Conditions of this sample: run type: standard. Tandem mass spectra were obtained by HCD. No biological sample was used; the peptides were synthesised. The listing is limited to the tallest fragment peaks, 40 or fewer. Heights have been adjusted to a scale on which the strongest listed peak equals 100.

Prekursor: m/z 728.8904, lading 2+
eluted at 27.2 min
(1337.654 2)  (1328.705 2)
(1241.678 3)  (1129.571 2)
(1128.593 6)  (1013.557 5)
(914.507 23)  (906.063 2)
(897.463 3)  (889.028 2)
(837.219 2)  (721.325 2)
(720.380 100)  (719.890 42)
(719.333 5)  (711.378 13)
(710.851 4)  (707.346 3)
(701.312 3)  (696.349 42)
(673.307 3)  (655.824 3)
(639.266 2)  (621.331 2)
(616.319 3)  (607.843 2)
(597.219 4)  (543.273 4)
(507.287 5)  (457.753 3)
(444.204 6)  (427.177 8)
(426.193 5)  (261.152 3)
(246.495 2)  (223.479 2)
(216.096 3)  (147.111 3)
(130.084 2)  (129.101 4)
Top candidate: QSLDVPLREGTNK - 99%
PTMs: none
Formula: C61H105N19O22
Precursor error: -1.3 ppm
Bonds covered: 7 of 12
Measured neutral mass: 1455.766 Da
Residues whose order the peaks leave open: P6-T11
Ions assigned: 129.101 (y1-H2O), 130.084 (y1-NH3), 147.111 (y1), 216.096 (b2), 261.152 (y2), 426.193 (b4-H2O), 427.177 (b4-NH3), 444.204 (b4), 457.753 (y8^2), 507.287 (y9^2), 543.273 (b5), 914.507 (y8), 1013.557 (y9), 1128.593 (y10), 1241.678 (y11), 1328.705 (y12)